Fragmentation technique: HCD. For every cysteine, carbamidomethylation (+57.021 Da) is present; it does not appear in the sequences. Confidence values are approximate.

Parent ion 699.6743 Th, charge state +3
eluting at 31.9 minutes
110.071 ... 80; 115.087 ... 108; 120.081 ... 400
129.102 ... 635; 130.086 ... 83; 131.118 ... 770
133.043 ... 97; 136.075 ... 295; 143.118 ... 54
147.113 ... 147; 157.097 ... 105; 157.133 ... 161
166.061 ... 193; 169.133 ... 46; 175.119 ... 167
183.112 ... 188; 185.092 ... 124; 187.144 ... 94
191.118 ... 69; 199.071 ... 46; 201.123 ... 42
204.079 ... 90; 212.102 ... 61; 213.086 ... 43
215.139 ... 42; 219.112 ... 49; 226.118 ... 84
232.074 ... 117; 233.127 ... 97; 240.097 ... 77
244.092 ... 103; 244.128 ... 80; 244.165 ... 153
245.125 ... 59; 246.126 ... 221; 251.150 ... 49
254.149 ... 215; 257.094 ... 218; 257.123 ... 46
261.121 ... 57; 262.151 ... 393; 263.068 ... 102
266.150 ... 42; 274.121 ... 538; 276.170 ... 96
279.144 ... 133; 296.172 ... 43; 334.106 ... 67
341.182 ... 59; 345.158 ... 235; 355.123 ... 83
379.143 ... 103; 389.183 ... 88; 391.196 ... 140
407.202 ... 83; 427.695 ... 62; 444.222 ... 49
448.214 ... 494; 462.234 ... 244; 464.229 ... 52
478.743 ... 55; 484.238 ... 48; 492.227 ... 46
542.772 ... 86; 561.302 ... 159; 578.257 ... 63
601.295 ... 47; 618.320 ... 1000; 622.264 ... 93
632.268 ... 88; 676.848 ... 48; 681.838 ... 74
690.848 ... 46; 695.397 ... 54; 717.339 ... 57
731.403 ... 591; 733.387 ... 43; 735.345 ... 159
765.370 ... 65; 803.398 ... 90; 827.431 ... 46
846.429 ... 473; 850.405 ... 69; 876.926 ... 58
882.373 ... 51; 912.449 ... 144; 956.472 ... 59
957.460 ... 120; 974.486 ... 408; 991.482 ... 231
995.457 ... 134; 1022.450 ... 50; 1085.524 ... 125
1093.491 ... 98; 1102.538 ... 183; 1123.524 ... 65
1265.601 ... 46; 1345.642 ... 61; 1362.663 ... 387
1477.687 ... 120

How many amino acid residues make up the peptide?
Peptide length = 18 residues.

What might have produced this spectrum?
LCAFKDPYQQDLGIGESR
P(correct): 99%
Runners-up: none in contention

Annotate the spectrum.
120.081: Imm-F, 133.043: Imm-C(cam), 136.075: Imm-Y, 175.119: y1+, 185.092: internal DP-CO, 191.118: internal AF-CO, 204.079: internal CA-CO, 213.086: internal DP, 219.112: internal AF, 232.074: internal CA, 233.127: internal PY-CO, 244.092: internal QD, 244.128: internal KD, 245.125: y2-NH3+, 246.126: a2+, 257.123: internal QQ, 261.121: internal PY, 262.151: y2+, 274.121: b2+, 276.170: internal FK, 341.182: internal KDP, 345.158: b3+, 379.143: internal CAF, 389.183: internal PYQ, 391.196: y3+, 448.214: y4+, 462.234: internal AFKD, 464.229: a4+, 478.743: y9-H2O++, 492.227: b4+, 542.772: y10-H2O++, 561.302: y5+, 601.295: y6-NH3+, 618.320: y6+, 632.268: internal PYQQD, 681.838: y12++, 717.339: b6-H2O+, 731.403: y7+, 735.345: b6+, 803.398: y14++, 846.429: y8+, 876.926: y15++, 912.449: y16++, 956.472: y9-H2O+, 957.460: y9-NH3+, 974.486: y9+, 995.457: b8+, 1085.524: y10-NH3+, 1102.538: y10+, 1123.524: b9+, 1265.601: y11+, 1345.642: y12-NH3+, 1362.663: y12+, 1477.687: y13+